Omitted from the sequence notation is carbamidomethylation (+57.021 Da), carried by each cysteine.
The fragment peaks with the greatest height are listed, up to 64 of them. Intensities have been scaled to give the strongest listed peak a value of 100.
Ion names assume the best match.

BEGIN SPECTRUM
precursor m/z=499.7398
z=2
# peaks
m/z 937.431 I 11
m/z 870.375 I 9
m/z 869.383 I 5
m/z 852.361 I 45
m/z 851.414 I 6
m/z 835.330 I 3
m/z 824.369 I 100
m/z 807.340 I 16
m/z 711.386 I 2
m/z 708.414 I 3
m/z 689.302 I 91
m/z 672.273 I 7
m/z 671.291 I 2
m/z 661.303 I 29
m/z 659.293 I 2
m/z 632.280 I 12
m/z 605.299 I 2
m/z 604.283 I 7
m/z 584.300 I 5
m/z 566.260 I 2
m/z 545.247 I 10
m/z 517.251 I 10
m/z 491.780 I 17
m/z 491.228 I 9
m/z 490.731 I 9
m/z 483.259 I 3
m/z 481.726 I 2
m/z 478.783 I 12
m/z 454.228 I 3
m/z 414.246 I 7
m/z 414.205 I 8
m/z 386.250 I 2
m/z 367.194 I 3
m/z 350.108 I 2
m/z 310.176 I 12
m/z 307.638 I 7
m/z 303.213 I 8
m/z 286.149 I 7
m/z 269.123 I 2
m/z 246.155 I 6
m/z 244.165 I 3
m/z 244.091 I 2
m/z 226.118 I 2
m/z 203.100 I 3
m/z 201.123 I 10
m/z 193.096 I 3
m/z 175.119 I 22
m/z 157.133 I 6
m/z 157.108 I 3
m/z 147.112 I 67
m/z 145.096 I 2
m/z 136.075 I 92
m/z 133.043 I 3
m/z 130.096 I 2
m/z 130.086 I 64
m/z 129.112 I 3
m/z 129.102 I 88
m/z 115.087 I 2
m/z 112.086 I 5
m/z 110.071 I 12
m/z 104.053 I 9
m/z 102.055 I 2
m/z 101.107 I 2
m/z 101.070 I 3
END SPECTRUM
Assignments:
101.070 immonium Q
101.107 immonium K
102.055 immonium E
104.053 immonium M
112.086 immonium R-NH3
129.102 y1-H2O
129.112 a1
130.086 y1-NH3
136.075 immonium Y
147.112 y1
269.123 b2-NH3
286.149 b2
307.638 b5-H2O²⁺
310.176 y2
367.194 y3
414.205 b3
454.228 y4
490.731 prec-H2O²⁺
491.228 prec-NH3²⁺
517.251 a4
545.247 b4
604.283 a5
632.280 b5
661.303 a6
671.291 b6-H2O
672.273 b6-NH3
689.302 b6
824.369 y7-H2O
835.330 b7-NH3
852.361 b7
Best hit: REQMSGYK
P(correct): 99%
Molecular formula: C41H67N13O14S | Intensity explained: 78% | Backbone bonds with an ion: 6 of 7 | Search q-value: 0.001 | Neutral mass: 997.465 Da | Residues the ladder does not order: R1-E2

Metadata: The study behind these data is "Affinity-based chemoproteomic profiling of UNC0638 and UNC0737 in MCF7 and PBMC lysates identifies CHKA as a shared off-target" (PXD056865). The specimen is from Homo sapiens. Digestion: trypsin. Note that the instrument was Q Exactive. Charge deconvolution was applied to those fragments whose charge was readable.